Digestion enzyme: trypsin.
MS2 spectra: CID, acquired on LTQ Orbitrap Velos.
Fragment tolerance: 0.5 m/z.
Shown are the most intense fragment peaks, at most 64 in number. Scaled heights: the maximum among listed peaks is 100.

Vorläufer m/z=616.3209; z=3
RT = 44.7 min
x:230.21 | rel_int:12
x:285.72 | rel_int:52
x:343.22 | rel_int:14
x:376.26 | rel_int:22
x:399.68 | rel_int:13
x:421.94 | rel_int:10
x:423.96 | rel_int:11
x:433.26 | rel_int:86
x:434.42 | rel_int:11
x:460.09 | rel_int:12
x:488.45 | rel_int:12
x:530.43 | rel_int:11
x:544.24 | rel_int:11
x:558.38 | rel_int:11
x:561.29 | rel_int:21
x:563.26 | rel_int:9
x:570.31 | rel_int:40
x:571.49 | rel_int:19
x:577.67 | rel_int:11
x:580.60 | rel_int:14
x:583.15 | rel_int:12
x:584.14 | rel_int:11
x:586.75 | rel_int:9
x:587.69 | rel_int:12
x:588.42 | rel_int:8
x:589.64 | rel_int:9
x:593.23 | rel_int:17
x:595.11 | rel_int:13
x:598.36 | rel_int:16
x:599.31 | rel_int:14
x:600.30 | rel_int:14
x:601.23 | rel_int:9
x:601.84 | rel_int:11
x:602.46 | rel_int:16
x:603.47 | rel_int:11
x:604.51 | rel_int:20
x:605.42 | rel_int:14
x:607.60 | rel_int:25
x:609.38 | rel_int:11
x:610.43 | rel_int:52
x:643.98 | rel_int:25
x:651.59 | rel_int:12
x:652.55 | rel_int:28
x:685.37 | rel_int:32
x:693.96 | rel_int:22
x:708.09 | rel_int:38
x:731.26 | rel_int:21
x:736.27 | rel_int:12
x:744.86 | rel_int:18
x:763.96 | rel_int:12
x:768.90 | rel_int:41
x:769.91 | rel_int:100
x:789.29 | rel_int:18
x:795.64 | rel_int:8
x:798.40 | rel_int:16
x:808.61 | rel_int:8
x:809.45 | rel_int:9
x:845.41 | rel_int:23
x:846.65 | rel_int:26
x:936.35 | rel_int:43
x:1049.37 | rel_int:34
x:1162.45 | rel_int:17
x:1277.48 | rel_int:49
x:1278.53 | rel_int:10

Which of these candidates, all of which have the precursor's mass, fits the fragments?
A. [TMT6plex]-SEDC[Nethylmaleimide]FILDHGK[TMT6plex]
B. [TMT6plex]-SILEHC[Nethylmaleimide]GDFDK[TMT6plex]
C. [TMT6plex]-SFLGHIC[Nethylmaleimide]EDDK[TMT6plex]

Option: A; peptide: [TMT6plex]-SEDC[Nethylmaleimide]FILDHGK[TMT6plex].

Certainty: high
Annotation: y3^2 at 285.72, y4^2 at 343.22, y1 at 376.26, y5^2 at 399.68, y2 at 433.26, y2 M+1 at 434.42, b3 at 561.29, y3 at 570.31, y3 M+1 at 571.49, parent-H2O^3 at 610.43, y8^2 at 643.98, y4 at 685.37, b9^2 at 708.09, b10^2 at 736.27, b4 at 789.29, y5 at 798.40, b5 at 936.35, b6 at 1049.37, b7 at 1162.45, b8 at 1277.48, b8 M+1 at 1278.53